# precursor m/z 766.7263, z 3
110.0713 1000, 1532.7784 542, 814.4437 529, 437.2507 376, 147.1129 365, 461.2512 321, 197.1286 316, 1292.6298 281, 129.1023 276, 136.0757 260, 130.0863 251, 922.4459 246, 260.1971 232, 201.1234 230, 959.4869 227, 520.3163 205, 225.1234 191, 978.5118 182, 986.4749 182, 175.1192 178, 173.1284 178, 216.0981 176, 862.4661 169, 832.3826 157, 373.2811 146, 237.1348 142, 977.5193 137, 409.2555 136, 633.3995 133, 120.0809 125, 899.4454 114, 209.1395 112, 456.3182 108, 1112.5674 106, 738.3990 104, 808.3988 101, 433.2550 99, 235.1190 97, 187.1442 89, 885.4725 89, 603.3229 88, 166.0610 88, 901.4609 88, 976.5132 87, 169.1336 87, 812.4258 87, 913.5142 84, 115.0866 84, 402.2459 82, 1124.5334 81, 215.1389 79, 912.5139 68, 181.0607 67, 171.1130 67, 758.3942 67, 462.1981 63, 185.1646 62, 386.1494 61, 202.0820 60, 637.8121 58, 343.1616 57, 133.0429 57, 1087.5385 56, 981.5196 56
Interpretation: unknown

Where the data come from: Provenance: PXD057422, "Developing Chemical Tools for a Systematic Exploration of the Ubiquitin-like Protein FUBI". Taxon: Homo sapiens. Conditions of this sample: strain: HEK293T; material: cell lysate pulldown; extract: neutravidin affinity pulldown. Peptides were produced with trypsin as the protease. MS used: Orbitrap Exploris 480. Fragment peaks have been charge-reduced to 1+ wherever their charge could be determined.